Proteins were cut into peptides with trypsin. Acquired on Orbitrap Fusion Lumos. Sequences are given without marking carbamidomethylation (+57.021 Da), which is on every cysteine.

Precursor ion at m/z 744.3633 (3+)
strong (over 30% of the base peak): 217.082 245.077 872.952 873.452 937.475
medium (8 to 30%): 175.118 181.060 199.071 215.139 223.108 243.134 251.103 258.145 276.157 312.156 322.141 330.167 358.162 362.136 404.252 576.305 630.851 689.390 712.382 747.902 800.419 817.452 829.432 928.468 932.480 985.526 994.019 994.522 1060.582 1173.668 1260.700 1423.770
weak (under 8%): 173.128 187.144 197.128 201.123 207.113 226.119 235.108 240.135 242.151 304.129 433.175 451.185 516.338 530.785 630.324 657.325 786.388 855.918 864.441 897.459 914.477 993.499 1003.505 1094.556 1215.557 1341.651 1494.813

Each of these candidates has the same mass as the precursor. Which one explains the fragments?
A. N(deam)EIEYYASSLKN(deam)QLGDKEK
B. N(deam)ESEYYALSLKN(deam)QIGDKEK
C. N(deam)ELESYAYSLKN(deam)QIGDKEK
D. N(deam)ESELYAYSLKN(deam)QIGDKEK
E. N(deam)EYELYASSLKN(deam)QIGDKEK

Answer C: N(deam)ELESYAYSLKN(deam)QIGDKEK. Series b and y, matched ions: 16 for A, 13 for B, 20 for C, 17 for D and 13 for E.

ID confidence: 0.95
Marked peaks:
b2: 245.077
a2: 217.082
y15(2+) 13C: 873.452
y16(2+): 937.475
y15(2+): 872.952
y11: 1260.700
y17(2+) 13C: 994.522
y8: 932.480
y9: 1060.582
y5: 576.305
y13(2+): 747.902
y14(2+): 829.432
y17(2+): 994.019
int SYA: 322.141
b3: 358.162
y16-H2O(2+): 928.468
y12: 1423.770
y12(2+): 712.382
y3: 404.252
y7: 817.452
y7-NH3: 800.419
y10: 1173.668
y11(2+): 630.851
y2-H2O: 258.145
y6: 689.390
y2: 276.157
a3: 330.167
y15-NH3(2+): 864.441
int ESYA: 451.185
y13: 1494.813
y8-H2O: 914.477
int QI: 242.151
y9(2+): 530.785